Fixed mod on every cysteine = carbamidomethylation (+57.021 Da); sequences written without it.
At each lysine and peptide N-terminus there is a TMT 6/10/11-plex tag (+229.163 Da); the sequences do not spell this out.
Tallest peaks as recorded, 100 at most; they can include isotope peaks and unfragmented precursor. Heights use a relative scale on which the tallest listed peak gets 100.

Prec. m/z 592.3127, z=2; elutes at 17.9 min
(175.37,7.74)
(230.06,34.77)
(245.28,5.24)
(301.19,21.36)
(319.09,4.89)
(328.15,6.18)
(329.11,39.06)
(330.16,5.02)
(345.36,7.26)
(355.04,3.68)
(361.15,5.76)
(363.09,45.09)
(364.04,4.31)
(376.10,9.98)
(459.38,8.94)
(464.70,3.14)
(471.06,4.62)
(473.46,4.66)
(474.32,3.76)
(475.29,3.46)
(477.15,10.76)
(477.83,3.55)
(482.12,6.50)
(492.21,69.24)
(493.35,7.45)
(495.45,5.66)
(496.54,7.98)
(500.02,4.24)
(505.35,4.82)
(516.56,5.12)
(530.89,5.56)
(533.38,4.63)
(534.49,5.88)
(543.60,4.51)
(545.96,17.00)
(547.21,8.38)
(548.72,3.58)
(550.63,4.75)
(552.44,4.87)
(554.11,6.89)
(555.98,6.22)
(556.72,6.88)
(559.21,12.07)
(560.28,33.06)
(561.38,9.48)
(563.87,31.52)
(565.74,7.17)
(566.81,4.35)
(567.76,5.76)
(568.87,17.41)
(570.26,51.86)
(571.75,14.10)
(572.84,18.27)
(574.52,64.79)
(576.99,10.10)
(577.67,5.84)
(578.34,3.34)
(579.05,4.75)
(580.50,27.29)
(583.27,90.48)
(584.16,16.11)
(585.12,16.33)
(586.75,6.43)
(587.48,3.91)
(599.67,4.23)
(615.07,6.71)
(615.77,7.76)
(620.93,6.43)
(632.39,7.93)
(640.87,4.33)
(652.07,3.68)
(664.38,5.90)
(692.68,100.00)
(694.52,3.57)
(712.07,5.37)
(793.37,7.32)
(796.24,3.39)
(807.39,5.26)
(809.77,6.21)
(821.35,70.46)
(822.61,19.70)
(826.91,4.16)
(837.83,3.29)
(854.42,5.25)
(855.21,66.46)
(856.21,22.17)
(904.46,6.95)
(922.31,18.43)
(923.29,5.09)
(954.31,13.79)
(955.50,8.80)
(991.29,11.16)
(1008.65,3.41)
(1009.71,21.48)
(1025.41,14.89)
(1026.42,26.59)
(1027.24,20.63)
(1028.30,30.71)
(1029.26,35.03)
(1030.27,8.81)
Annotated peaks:
m/z 363.09: y3 +TSR
m/z 855.21: y7
m/z 329.11: b1 +V
m/z 821.35: b5
m/z 922.31: b6 +T
m/z 904.46: b6-H2O
m/z 991.29: b7-H2O
m/z 301.19: a1
m/z 492.21: y4 or b2
m/z 583.27: prec-H2O²⁺
m/z 364.04: y3+i
m/z 856.21: y7+i
m/z 923.29: b6+i
Proposed sequence: VYAEETSR
How sure: 99%
Modifications: only the fixed ones
Elemental formula: C48[13C]4H83N12[15N]O18
Precursor error: +2.1 ppm
Share of listed intensity explained: 32%
Bonds covered: 3 of 7
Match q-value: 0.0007
Source protein: NAC-alpha domain-containing protein 1 (Nacad, Q5SWP3)
Protein's organism: Mus musculus
Observed mass: 1182.611 Da
Residues the ladder does not order: Y2-E5, S7-R8

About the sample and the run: The study covers Homo sapiens and Mus musculus. Recorded for this sample: material: hippocampus; tmt channels: Ubqln2 knockout and wild type littermates mixed; method: TMT10-plex SPS-MS3, Orbitrap Fusion; fraction: 9. Digestion: trypsin. For these spectra the fragmentation method was CID. MS2 resolution: low (0.5 m/z tolerance).